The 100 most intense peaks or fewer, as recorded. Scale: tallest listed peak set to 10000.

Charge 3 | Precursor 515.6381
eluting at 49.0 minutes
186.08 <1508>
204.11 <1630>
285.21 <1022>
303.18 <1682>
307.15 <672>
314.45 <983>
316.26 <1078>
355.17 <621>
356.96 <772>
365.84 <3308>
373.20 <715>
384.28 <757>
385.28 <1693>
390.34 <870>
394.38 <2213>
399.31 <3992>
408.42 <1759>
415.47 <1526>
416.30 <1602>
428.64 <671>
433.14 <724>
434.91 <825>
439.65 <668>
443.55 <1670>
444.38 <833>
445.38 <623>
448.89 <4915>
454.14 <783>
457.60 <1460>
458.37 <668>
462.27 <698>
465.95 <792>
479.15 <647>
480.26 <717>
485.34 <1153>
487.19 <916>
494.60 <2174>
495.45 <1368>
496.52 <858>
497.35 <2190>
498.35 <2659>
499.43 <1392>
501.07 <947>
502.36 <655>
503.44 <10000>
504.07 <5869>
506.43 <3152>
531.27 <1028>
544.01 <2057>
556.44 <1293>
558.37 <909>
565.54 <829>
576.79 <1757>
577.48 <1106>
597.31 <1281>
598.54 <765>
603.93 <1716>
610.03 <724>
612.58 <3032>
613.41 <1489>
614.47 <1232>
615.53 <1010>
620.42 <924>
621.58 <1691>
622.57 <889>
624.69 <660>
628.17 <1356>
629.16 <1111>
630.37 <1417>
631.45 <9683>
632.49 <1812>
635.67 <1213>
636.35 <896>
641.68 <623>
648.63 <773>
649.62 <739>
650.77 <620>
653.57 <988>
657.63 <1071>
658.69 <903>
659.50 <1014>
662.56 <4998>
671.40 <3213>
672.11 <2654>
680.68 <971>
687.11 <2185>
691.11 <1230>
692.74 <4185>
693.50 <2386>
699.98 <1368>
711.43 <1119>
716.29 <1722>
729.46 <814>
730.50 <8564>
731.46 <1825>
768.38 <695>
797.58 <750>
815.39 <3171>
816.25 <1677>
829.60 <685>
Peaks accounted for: {"204.11": "y2 +GK", "303.18": "y3 +V", "416.30": "y4 +I", "503.44": "y5 +S", "631.45": "y6 +Q", "730.50": "y7 +V", "365.84": "y7++", "829.60": "y8 +V", "415.47": "y8++", "465.95": "y9++ +T", "494.60": "y10++ +G", "680.68": "y14++", "558.37": "b6", "815.39": "b9 +GTV", "408.42": "b9++", "565.54": "b12++ +VQS", "671.40": "b14++ +IV", "699.98": "b15++ +G", "797.58": "b9-H2O", "448.89": "b10-H2O++", "662.56": "b14-H2O++", "186.08": "b2 or y2-H2O", "399.31": "b9-H2O++ or y4-NH3", "632.49": "y6 isotope", "731.46": "y7 isotope", "816.25": "b9 isotope"}
Best candidate: GKTGTIGTVVQSIVGK
Conf.: 99%
Modifications: none
Mass error: -0.6 ppm
Matched intensity: 44%
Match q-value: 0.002
Residues whose order the peaks leave open: G1-K2, T3-I6

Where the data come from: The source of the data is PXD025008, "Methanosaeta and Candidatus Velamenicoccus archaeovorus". Experimental condition: run type: fraction series; organism: Methanosaeta and Candidatus Velamenicoccus archaeovorus (enrichment culture); material: cells; medium: methanogenic medium with limonene as carbon source; fraction: gel slice 10. Peptides were produced with trypsin as the protease. The fragmentation method was CID, and the measurements were made on LTQ Orbitrap Velos. MS2 resolution: low (0.5 m/z tolerance).